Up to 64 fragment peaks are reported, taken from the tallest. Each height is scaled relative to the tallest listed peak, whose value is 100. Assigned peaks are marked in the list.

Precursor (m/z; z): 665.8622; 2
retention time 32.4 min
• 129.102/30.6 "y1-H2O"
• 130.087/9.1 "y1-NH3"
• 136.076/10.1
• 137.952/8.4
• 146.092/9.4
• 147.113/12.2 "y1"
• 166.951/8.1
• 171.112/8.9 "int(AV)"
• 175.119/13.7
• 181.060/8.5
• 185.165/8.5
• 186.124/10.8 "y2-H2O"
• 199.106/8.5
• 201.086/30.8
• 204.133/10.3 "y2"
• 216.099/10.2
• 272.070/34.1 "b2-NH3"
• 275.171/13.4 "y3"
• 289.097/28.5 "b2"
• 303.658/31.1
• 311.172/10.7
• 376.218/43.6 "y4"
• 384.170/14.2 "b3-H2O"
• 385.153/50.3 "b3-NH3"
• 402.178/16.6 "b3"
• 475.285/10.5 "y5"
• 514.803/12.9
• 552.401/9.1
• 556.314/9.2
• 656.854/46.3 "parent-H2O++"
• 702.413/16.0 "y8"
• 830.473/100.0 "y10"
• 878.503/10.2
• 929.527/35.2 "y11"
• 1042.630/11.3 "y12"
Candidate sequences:
* QC[Carbamidomethyl]LVGAGAVVTAGK, probability 0.99
Mods: carbamidomethylation on C2
Formula: C56H99N17O18S
Calculated mass: 1329.7075 Da
Mass error: +1.8 ppm
Bonds covered: 9 of 13
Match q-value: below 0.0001
Precursor neutral mass: 1329.710 Da
Order not fixed by the main ion series: Q1-C2, G5-A6, G7-V9

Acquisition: Species: Burkholderia sp. H5.7(2011). Sample conditions: strain: SRS-46; genome: SAMN08567954; material: cells; treatment: untreated (no uranium); dose: 0 µM uranium; time: 1 day; medium: 4 M medium with 0.04% yeast extract. Proteins were subjected to digestion with trypsin. Run on Q Exactive.